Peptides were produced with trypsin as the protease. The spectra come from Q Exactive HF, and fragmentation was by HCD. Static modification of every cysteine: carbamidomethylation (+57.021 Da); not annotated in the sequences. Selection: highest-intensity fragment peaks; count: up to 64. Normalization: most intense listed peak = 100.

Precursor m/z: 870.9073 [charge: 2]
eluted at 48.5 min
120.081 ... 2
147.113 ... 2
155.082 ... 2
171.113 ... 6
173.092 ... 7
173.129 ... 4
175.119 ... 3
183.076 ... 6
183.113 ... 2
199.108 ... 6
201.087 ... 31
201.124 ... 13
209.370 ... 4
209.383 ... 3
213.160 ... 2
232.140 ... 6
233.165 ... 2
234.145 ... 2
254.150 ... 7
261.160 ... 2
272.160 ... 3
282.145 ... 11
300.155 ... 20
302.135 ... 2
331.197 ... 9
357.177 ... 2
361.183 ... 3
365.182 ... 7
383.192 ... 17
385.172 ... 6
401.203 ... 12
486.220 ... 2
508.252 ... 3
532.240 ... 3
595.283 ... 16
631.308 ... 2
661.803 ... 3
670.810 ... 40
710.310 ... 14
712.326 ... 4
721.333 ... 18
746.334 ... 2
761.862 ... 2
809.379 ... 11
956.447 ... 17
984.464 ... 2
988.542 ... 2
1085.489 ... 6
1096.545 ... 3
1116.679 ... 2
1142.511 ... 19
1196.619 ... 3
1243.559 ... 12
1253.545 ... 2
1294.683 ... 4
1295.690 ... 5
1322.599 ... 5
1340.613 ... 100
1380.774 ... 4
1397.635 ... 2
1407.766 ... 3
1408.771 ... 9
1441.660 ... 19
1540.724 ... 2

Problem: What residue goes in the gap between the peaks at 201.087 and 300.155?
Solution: Between the peaks lies a gap of 99.068, matching valine (V), for which the residue mass is 99.068.

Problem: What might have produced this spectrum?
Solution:
1. EAVTPTGEFVDSFEGR (prob. 99%)

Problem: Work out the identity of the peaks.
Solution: 175.12 -> y1+, 232.14 -> y2+, 361.18 -> y3+, 508.25 -> y4+, 595.28 -> y5+, 710.31 -> y6+, 809.38 -> y7+, 956.45 -> y8+, 1085.49 -> y9+, 1142.51 -> y10+, 1243.56 -> y11+, 1340.61 -> y12+, 670.81 -> y12++, 1441.66 -> y13+, 721.33 -> y13++, 1540.72 -> y14+, 201.09 -> b2+, 300.16 -> b3+, 401.20 -> b4+, 1322.60 -> y12-H2O+, 661.80 -> y12-H2O++, 712.33 -> y13-H2O++, 761.86 -> y14-H2O++, 183.08 -> b2-H2O+, 282.15 -> b3-H2O+, 383.19 -> b4-H2O+, 173.09 -> a2+, 272.16 -> a3+, 171.11 -> internal AV, 173.13 -> internal VT-CO, 183.11 -> internal VT-H2O, 199.11 -> internal TP, 201.12 -> internal VT, 302.14 -> internal VDS, 357.18 -> internal TPTG, 385.17 -> internal PTGE, 532.24 -> internal PTGEF, 631.31 -> internal PTGEFV, 120.08 -> Imm-F

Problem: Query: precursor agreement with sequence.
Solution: The error is -0.1 ppm, given a calculated m/z of 870.9074.